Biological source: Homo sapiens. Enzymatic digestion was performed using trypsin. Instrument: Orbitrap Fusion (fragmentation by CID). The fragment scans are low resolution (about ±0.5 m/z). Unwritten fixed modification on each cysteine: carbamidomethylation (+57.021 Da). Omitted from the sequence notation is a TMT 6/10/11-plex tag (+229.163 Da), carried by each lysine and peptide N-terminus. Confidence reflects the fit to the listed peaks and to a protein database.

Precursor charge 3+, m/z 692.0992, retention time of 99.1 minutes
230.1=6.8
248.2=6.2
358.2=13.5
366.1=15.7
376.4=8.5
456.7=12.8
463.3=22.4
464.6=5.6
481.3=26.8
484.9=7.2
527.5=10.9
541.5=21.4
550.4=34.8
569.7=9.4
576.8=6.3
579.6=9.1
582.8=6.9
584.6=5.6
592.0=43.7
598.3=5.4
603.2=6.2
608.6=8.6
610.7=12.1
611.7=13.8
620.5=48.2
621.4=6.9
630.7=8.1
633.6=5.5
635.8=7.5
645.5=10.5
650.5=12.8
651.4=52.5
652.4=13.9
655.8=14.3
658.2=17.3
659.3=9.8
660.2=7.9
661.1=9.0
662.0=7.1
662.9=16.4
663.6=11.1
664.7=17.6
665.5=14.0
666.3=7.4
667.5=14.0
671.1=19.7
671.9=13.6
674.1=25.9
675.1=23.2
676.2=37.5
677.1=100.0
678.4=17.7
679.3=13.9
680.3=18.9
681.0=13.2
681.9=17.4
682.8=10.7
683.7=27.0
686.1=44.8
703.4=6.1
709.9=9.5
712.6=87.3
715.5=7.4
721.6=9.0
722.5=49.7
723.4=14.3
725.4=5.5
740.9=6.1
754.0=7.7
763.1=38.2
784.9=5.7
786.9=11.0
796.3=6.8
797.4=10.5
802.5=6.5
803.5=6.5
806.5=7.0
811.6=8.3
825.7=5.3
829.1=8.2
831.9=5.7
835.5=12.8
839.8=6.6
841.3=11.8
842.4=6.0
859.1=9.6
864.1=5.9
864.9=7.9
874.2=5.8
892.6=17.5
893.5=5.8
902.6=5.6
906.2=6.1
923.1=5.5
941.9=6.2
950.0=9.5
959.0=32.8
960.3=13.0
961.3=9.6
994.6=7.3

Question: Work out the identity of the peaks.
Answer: y1 +K at 376.4, y2 +S at 463.3, y3 +S at 550.4, y4 +T at 651.4, y5 +A at 722.5, y6 +L at 835.5, y7 +G at 892.6, y13^2 at 859.1, b2 +QK at 715.5, b5^2 +PVG at 484.9, b6^2 +L at 541.5, b7^2 +T at 592.0, b8^2 +G at 620.5, b9^2 +L at 677.1, b10^2 +A at 712.6, b11^2 +T at 763.1, b12^2 +S at 806.5, b1 or b2^2 at 358.2, precursor-H2O^3 at 686.1, y4 isotope at 652.4, y5 isotope at 723.4, y7 isotope at 893.5

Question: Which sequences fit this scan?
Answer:
- QKPVGLTGLATSSK [99%]

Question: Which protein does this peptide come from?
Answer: Integrator complex subunit 12 (INTS12, Q96CB8), residues 328 to 341.